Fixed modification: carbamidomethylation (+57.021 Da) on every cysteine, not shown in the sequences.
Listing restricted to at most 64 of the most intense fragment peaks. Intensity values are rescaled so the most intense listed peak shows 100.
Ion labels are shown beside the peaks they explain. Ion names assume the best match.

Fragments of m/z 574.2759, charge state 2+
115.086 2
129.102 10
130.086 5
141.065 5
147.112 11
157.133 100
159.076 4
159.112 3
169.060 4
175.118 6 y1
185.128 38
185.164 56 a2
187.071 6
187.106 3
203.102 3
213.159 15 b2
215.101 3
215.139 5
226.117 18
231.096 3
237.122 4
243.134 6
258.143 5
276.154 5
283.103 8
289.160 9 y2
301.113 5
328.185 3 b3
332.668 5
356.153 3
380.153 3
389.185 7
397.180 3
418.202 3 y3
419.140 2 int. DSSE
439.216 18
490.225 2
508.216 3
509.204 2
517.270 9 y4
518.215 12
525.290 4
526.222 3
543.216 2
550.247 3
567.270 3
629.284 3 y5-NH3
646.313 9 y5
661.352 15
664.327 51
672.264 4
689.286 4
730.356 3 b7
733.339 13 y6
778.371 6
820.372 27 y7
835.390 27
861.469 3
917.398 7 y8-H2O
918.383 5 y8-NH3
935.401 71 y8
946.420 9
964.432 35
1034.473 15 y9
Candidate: IVDSSEVENR
Conf.: highly likely, 90%
Close rivals: none
Mods: none | Molecular formula: C46H78N14O20 | Calculated monoisotopic mass: 1146.5517 Da | Mass error: -12.6 ppm | Explained intensity: 35% | Bond coverage: 9 of 9 | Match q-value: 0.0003 | Observed mass: 1146.537 Da

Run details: Cleavage enzyme: trypsin. MS/MS on Orbitrap Exploris 480, fragmentation by HCD.